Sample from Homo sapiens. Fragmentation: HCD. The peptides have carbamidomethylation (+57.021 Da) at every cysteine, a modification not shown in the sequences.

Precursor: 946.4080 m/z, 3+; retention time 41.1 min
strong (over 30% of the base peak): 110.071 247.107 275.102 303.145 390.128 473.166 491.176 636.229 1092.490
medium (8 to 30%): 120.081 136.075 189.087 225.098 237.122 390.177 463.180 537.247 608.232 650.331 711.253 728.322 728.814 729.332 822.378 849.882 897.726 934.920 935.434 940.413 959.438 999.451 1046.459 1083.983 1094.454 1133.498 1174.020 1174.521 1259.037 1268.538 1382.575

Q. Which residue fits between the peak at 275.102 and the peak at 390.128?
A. The match is aspartate (D): gap 115.026, residue mass 115.027.

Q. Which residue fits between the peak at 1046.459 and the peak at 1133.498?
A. Observed 87.039, residue mass 87.032, matched to serine (S).

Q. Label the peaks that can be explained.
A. y2 (303.15), y3 (390.18), y4 (537.25), y5 (650.33), y7 (822.38), y8 (959.44), y9 (1046.46), y10 (1133.50), y13^2 (728.32), y15^2 (849.88), y18^2 (999.45), y20^2 (1092.49), y21^2 (1174.02), b2 (275.10), b3 (390.13), b4 (491.18), b6 (711.25), b12 (1382.58), b20^2 (1094.45), y20-NH3^2 (1083.98), b4-H2O (473.17), b5-H2O (636.23), b23-H2O^2 (1259.04), a2 (247.11), a4 (463.18), precursor-H2O^3 (940.41), int. SH (225.10), immonium H (110.07), immonium F (120.08), immonium Y (136.08), y21^2 isotope (1174.52)

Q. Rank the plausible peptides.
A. (pyro)-QYDTYGEEGLKDGHQSSHGDIFSHF
Posterior probability: 99%

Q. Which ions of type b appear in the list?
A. b2, b3, b4, b6, b12 and b20.

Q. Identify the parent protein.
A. DnaJ homolog subfamily B member 11 (DNAJB11, Q9UBS4), residues 85 to 109.

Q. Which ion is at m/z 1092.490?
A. The ion observed at m/z 1092.490 is y20^2. It represents the last 20 residues (GEEGLKDGHQSSHGDIFSHF), charge 2+.

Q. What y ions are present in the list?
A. y2, y3, y4, y5, y7, y8, y9, y10, y13, y15, y18, y20 and y21.